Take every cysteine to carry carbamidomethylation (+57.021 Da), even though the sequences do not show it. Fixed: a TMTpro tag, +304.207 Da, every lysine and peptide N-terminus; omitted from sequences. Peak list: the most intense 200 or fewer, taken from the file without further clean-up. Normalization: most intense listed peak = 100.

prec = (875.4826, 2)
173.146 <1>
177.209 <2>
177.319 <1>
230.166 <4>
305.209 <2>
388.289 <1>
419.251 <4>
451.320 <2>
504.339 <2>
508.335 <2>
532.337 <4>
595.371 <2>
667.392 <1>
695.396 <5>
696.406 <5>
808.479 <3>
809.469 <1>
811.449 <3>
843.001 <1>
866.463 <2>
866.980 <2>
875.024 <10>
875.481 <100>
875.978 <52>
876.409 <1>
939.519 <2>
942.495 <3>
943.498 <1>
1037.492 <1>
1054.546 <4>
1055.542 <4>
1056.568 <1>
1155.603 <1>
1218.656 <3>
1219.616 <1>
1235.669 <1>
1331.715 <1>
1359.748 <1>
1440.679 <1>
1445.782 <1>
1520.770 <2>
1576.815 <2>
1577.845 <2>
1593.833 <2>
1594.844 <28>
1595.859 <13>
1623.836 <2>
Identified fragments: b1 = 419.25, y1 = 451.32, a2 = 504.34, y2 = 508.34, b2 = 532.34, y3 = 595.37, a3 = 667.39, b3 = 695.40, y4 = 696.41, b4 = 808.48, y5 = 811.45, precursor-H2O^2+ = 866.46, precursor-NH3^2+ = 866.98, precursor^2+ = 875.48, precursor^2+ iso1 = 875.98, b5 = 939.52, y6 = 942.50, y6 iso1 = 943.50, b6 = 1054.55, b6 iso1 = 1055.54, b7 = 1155.60, y8 = 1218.66, y9 = 1331.72
Best hit: NIYLMDTSGK
P(correct): 0.99
Molecular formula: C65[13C]14H130N14[15N]4O23S
Monoisotopic mass: 1748.9628 Da
Bond coverage: 9 of 9
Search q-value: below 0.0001
Source protein: Replication protein A 70 kDa DNA-binding subunit (RPA1, P27694)
Species: Homo sapiens
Precursor neutral mass: 1748.951 Da
Order not shown by the fragments: none

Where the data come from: Organisms in this study: Homo sapiens and Bos taurus. The proteins underwent trypsin digestion. Instrument = Orbitrap Ascend; fragmentation = HCD.